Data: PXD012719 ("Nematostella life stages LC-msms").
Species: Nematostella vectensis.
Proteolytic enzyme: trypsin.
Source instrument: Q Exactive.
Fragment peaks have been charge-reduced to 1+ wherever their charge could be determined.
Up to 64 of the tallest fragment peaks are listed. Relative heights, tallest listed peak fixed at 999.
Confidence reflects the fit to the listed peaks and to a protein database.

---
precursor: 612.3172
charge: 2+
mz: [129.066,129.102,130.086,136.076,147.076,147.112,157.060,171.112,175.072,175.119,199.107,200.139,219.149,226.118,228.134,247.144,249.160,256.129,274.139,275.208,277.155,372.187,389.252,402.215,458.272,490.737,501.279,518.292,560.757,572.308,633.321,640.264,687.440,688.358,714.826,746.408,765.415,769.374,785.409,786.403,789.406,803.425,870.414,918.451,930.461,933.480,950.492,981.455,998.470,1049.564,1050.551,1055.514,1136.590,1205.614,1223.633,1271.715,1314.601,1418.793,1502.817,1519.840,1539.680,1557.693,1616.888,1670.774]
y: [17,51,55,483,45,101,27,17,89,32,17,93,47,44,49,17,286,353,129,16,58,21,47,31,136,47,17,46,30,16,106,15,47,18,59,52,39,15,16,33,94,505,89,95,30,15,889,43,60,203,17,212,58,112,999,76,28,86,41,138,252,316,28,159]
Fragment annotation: y1+ +K (147.112), y2+ +K (275.208), y3+ +N (389.252), y4+ +E (518.292), y5+ +D (633.321), y6+ +L (746.408), y7+ +G (803.425), y7++ (402.215), y8+ +F (950.492), y9+ +V (1049.564), y10+ +S (1136.590), b2+ +SS (175.072), b3+ +V (274.139), y1-H2O+ (129.102), y1-NH3+ (130.086), y7-H2O+ (785.409), y7-NH3+ (786.403), y8-NH3+ (933.480), b2-H2O+ (157.060), b3-H2O+ (256.129), a2+ (147.076), precursor+ (1223.633), ENK internal (372.187)
Call: SSVFGLDENKK
Match confidence: 0.99
Other possibilities: nothing close
PTMs: none
Chemical formula: C53H86N14O19
Monoisotopic mass: 1222.6194 Da
Error: +0.4 ppm
Explained intensity: 53%
Measured neutral mass: 1222.620 Da
Order not shown by the fragments: none